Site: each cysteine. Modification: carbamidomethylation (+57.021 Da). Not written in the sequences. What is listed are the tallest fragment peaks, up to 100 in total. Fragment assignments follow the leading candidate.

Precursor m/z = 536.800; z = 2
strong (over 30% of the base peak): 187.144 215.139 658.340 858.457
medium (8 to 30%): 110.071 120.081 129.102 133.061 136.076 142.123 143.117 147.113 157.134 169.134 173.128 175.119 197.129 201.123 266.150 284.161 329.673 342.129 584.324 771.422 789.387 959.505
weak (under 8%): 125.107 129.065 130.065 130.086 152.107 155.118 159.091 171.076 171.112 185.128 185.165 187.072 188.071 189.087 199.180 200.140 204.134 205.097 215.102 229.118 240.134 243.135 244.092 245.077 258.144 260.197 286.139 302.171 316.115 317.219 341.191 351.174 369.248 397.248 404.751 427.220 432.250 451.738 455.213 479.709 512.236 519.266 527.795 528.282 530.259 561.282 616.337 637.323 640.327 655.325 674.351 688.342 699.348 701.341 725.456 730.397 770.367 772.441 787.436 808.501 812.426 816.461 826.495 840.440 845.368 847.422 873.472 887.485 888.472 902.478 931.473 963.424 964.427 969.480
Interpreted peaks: 147.113 y1 +K | 204.134 y2 +G | 317.219 y3 +I | 432.250 y4 +D | 658.340 y6 +PE | 329.673 y6++ | 771.422 y7 +L | 858.457 y8 +S | 959.505 y9 +T | 215.139 b2 +LT | 302.171 b3 +S | 129.102 y1-H2O | 130.086 y1-NH3 | 640.327 y6-H2O | 840.440 y8-H2O | 197.129 b2-H2O | 284.161 b3-H2O | 397.248 b4-H2O | 187.144 a2 | 527.795 parent-H2O++ | 528.282 parent-NH3++ | 171.076 TS-H2O internal | 173.128 SL-CO internal | 189.087 TS internal | 201.123 SL internal | 229.118 DI internal | 245.077 ED internal | 286.139 DIG internal | 342.129 PED internal | 427.220 SLPE internal | 455.213 LPED internal | 512.236 PEDIG internal
Leading candidate: LTSLPEDIGK - near certain, 99%
PTMs: none | Elemental formula: C47H81N11O17 | Theoretical neutral mass: 1071.5812 Da | Share of listed intensity explained: 56% | Bonds covered: 8 of 9 | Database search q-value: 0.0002 | Measured neutral mass: 1071.585 Da
Likely co-fragmented peptide: GLLTEAFHGK [z=2] - 171.112 b2 | 341.191 y3 | 688.342 y6 | 789.387 y7 | 902.478 y8

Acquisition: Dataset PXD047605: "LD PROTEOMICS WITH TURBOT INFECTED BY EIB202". Organism of origin: Scophthalmus maximus. Recorded for this sample: material: liver lipid droplets; time: 48 hours post-injection; treatment: PBS injection (control). Protein cleavage by trypsin. For these measurements the instrument was Q Exactive HF and fragmentation was done by HCD.